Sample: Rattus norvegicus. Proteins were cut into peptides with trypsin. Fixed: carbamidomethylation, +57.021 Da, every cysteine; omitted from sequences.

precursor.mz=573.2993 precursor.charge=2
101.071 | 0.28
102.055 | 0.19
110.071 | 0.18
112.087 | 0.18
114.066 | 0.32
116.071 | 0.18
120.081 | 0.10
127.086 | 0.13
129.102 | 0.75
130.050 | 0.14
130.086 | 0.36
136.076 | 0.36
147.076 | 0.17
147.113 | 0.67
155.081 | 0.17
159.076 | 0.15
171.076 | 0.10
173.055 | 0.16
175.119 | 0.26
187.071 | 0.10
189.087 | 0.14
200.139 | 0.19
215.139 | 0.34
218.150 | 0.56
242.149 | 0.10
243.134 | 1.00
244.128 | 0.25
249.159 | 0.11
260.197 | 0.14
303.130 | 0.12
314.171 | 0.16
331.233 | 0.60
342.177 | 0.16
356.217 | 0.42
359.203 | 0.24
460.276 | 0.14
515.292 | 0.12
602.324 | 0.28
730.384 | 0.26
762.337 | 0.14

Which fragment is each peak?
175.119 is y1 | 359.203 is y3 | 515.292 is y5 | 602.324 is y6 | 730.384 is y7 | 189.087 is b2 | 303.130 is b3 | 342.177 is y3-NH3 | 171.076 is b2-H2O | 101.071 is Imm-Q | 112.087 is Imm-R-NH3

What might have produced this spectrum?
1) TSNLQSGVPSR	0.99

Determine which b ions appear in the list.
b2 and b3.

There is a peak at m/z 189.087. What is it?
Peak at m/z 189.087, assigned b2: the first 2 residues (TS), charge 1+.

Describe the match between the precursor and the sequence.
The computed m/z is 573.2991; the error is therefore +0.3 ppm.